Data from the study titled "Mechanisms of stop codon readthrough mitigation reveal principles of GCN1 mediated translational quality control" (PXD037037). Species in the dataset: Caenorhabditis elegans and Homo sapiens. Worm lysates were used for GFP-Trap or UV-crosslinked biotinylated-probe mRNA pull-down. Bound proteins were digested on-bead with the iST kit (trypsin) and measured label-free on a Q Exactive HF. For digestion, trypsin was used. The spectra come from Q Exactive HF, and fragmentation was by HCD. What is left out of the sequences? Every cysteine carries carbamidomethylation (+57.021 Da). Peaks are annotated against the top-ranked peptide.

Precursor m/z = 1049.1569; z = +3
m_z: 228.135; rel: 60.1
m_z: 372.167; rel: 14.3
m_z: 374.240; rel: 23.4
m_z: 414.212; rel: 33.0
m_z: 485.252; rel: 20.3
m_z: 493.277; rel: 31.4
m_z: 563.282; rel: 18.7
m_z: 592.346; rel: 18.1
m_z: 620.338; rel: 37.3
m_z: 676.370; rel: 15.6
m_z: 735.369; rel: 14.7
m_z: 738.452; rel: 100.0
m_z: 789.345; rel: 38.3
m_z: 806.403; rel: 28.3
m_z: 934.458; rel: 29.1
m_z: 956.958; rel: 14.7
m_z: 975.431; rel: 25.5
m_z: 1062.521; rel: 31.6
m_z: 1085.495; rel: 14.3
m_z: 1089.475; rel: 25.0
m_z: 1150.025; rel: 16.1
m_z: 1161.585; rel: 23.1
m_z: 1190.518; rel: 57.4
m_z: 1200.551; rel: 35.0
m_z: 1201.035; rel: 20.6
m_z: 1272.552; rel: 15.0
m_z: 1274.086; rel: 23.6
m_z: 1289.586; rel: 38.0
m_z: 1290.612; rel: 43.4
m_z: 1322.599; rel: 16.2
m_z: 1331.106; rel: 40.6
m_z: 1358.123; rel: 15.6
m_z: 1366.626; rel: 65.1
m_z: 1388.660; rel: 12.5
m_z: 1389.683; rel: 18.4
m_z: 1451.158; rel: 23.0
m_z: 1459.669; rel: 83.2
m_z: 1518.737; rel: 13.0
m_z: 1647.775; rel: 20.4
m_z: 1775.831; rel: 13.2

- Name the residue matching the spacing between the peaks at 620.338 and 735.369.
  The match is aspartate (D): gap 115.031, residue mass 115.027.

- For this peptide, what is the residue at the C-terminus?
  Lysine, written K.

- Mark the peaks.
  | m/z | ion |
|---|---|
| 620.34 | y5 |
| 735.37 | y6 |
| 806.40 | y7 |
| 934.46 | y8 |
| 1062.52 | y9 |
| 1161.59 | y10 |
| 1389.68 | y12 |
| 1518.74 | y13 |
| 1647.78 | y14 |
| 1775.83 | y15 |
| 956.96 | y16(2+) |
| 1085.50 | y18(2+) |
| 1150.03 | y19(2+) |
| 1200.55 | y20(2+) |
| 1274.09 | y21(2+) |
| 1331.11 | y22(2+) |
| 1366.63 | y23(2+) |
| 1459.67 | y24(2+) |
| 228.14 | b2 |
| 414.21 | b3 |
| 485.25 | b4 |
| 1322.60 | y22-17(2+) |
| 1358.12 | y23-17(2+) |
| 1451.16 | y24-17(2+) |
| 372.17 | internal-WAN |

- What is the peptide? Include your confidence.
  NIWANFTEEQHQEEVEVQQADTSERK
Confidence in the match: 0.99

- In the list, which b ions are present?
  b2, b3 and b4.

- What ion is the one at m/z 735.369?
  mz=735.369; ion=y6; description=the last 6 residues (DTSERK), charge 1+

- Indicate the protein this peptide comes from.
  Staphylococcal nuclease domain-containing protein 1 (tsn-1, Q19328, Caenorhabditis elegans), residues 664 to 689.

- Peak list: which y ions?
  y5, y6, y7, y8, y9, y10, y12, y13, y14, y15, y16, y18, y19, y20, y21, y22, y23 and y24.